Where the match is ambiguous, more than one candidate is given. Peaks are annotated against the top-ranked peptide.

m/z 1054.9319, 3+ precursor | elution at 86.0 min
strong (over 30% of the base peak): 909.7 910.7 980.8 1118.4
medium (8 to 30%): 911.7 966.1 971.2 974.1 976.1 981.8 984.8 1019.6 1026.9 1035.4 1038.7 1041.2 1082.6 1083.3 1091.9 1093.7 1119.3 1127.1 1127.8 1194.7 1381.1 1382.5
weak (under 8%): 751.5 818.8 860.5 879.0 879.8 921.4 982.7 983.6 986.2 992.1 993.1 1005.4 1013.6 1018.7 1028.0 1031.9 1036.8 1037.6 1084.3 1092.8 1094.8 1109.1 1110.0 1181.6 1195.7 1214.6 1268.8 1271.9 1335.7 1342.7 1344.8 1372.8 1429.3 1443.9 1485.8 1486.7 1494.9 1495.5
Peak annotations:
909.7	y8
910.7	y8 iso1
976.1	b19-H2O^2
980.8	y9
981.8	y9 iso1
1019.6	b10-H2O
1026.9	b20-H2O^2
1083.3	b21-H2O^2
1093.7	y10
1094.8	y10 iso1
1127.8	b22^2
1194.7	y11
1195.7	y11 iso1
1268.8	b25^2
1271.9	b12
1342.7	b13
1443.9	b14
Top hit: KPEIAQVIASYAATGPEQ[+0.9840]LTLAPGQLILIR
Match probability: 60%
Other contenders: KPEIAQVIASYAATGPEQLTLAPGQLILIR via the M+1 peak, 20%; something else, 20%
Observed mass: 3161.774 Da

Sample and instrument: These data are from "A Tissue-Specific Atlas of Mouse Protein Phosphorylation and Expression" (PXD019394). The sample was prepared from Mus musculus. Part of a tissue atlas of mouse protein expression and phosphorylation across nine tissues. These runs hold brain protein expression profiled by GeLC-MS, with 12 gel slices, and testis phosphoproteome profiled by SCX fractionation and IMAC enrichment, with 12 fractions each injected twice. Tissue protein extracts separated by SDS-PAGE (65 µg), gel slices digested in-gel with trypsin; phosphopeptides enriched by SCX fractionation and IMAC; LC-MS/MS on LTQ-Velos-Orbitrap. Sample conditions: run type: fraction series; material: brain; extract: whole proteome, in-gel tryptic digest; fraction: 4. The protease used was trypsin. For these spectra the fragmentation method was CID. Fragment tolerance: 0.5 m/z.